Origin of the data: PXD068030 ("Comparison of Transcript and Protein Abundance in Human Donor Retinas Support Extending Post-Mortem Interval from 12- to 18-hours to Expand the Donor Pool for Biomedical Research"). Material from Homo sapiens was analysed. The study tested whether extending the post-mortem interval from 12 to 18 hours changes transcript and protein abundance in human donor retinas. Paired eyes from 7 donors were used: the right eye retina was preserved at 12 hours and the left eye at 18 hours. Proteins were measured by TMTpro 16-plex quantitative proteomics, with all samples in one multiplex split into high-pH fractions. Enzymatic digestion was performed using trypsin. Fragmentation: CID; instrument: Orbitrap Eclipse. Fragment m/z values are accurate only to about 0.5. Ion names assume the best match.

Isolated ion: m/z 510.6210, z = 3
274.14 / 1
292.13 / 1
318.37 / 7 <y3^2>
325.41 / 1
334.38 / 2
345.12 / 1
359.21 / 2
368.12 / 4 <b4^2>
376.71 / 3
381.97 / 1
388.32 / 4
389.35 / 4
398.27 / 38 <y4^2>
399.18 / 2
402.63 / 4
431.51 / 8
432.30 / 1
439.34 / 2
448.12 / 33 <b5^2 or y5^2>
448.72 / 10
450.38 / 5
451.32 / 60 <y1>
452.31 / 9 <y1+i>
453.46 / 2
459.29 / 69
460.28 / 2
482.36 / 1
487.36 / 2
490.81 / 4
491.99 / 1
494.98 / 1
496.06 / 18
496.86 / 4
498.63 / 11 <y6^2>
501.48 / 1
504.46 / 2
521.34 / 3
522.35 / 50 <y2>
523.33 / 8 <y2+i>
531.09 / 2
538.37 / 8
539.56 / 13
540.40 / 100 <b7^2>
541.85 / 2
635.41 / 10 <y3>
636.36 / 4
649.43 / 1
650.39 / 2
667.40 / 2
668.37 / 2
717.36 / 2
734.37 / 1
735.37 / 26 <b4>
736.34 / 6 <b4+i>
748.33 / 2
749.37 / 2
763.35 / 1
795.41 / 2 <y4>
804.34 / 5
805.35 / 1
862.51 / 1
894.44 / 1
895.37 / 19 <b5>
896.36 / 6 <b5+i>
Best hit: (+304.21)-DDTVC(+57.02)LAK(+304.21) (99%)
Mass error: -0.3 ppm
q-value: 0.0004
Source protein: Serotransferrin (TF, P02787)
Location: 652-659
Precursor neutral mass: 1528.841 Da
Residues whose order the peaks leave open: D1-D2, T3-V4